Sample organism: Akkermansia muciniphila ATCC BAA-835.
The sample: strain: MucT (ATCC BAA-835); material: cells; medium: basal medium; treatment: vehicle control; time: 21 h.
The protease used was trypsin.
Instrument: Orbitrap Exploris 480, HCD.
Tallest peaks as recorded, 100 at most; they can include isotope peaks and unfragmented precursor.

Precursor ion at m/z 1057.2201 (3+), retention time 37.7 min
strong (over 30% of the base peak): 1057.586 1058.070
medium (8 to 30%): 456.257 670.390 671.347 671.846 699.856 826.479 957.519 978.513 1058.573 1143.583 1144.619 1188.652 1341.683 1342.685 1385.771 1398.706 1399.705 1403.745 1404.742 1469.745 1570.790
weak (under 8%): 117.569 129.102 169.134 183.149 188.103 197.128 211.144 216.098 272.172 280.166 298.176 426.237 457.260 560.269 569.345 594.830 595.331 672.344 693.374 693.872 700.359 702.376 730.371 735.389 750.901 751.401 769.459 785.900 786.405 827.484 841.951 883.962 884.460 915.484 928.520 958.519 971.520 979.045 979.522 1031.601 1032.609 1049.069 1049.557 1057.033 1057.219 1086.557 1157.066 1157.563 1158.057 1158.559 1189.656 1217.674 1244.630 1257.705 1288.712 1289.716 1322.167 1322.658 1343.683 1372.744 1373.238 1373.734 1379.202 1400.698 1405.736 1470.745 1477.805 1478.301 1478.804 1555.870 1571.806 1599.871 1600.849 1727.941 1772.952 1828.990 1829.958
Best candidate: NTPLPVRGPVWADPVTAGPTGEMGVTLPSPR
Posterior probability: 0.99
PTMs: none; Calculated monoisotopic mass: 3168.6390 Da; Bond coverage: 21 of 30; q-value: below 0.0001; From protein: TonB C-terminal domain-containing protein (Amuc_0285, B2UMS1); Residues the ladder does not order: N1-T2, P3-L4, P5-V10, P28-S29, P30-R31
What each peak is: int PV-CO 169.13; int PL-CO 183.15; a2 188.10; int PV 197.13; int PL 211.14; b2 216.10; y2 272.17; int PVT-H2O 280.17; int PVT 298.18; b4 426.24; y4 456.26; y4 isotope 457.26; y5 569.35; y6 670.39; y13(2+) 671.35; y13(2+) isotope 671.85; y13(2+) 2nd isotope 672.34; b13-H2O(2+) 693.37; b13-H2O(2+) isotope 693.87; y14(2+) 699.86; y14(2+) isotope 700.36; b13(2+) 702.38; b14(2+) 750.90; b14(2+) isotope 751.40; y7 769.46; y16(2+) 785.90; y16(2+) isotope 786.41; y8 826.48; y8 isotope 827.48; b16-H2O(2+) 841.95; y18(2+) 883.96; y18(2+) isotope 884.46; y9 957.52; y9 isotope 958.52; b10 1031.60; b10 isotope 1032.61; precursor(3+) 1057.22; y10 1086.56; y11 1143.58; b11 1217.67; y12 1244.63; b12 1288.71; b12 isotope 1289.72; y13 1341.68; y13 isotope 1342.69; y13 2nd isotope 1343.68; y14 1398.71; y14 isotope 1399.71; y14 2nd isotope 1400.70; b13 1403.75; b13 isotope 1404.74; b13 2nd isotope 1405.74; y15 1469.75; y15 isotope 1470.75; y16 1570.79; y16 isotope 1571.81; b15 1599.87; b18 1828.99
Further peaks fit a co-eluting peptide: SATKGDGIQLSPPVIFSLER [z=2] - b6 560.27; b8 730.37; b10 971.52; y12 1385.77; y16 1727.94